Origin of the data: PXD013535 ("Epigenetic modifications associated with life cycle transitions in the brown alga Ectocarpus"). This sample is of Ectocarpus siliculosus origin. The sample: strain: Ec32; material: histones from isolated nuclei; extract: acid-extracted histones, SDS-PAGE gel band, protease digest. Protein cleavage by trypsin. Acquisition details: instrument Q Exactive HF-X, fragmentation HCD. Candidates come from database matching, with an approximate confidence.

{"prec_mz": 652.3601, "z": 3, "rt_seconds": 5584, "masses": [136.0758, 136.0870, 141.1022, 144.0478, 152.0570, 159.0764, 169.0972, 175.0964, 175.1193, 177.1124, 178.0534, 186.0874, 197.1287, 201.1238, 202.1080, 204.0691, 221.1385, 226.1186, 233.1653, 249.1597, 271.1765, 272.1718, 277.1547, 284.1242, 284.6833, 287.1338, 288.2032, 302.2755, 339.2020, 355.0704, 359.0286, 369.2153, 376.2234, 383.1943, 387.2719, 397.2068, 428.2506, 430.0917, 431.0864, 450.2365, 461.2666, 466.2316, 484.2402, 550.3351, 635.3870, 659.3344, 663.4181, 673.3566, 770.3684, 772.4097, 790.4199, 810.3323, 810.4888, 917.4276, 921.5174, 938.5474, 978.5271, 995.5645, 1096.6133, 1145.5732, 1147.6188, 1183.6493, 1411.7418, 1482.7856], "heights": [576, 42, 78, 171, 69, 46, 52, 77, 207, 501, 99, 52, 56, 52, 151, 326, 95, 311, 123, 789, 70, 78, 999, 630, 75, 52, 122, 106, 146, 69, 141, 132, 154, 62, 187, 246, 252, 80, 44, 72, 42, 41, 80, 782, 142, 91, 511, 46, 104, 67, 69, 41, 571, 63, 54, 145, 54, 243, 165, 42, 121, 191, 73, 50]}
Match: YLVPADLSTGQFIYVIR
Est. probability: 99%
Could also be: none
PTMs: none | Formula: C93H143N21O25 | Theoretical neutral mass: 1954.0564 Da | Matched intensity: 67% | Cleavages seen: 15 of 16 | Protein match: Autophagy-related protein (Atg8, D7G2U5) | Organism: Ectocarpus siliculosus | Neutral mass: 1954.058 Da
Peak annotations:
136.0758 → immonium Y
141.1022 → internal-PA-CO
159.0764 → internal-TG
169.0972 → internal-PA
175.1193 → y1
186.0874 → internal-GQ
197.1287 → internal-VP
201.1238 → internal-LS
249.1597 → a2
271.1765 → y2-NH3
277.1547 → b2
284.1242 → internal-PAD
287.1338 → internal-TGQ
288.2032 → y2
376.2234 → b3
383.1943 → internal-VPAD
387.2719 → y3
397.2068 → internal-PADL
461.2666 → y7-NH3^2+
484.2402 → internal-PADLS
550.3351 → y4
659.3344 → b6
663.4181 → y5
790.4199 → y14^2+
810.4888 → y6
921.5174 → y7-NH3
938.5474 → y7
978.5271 → y8-NH3
995.5645 → y8
1096.6133 → y9
1145.5732 → b11
1183.6493 → y10
1411.7418 → y12
1482.7856 → y13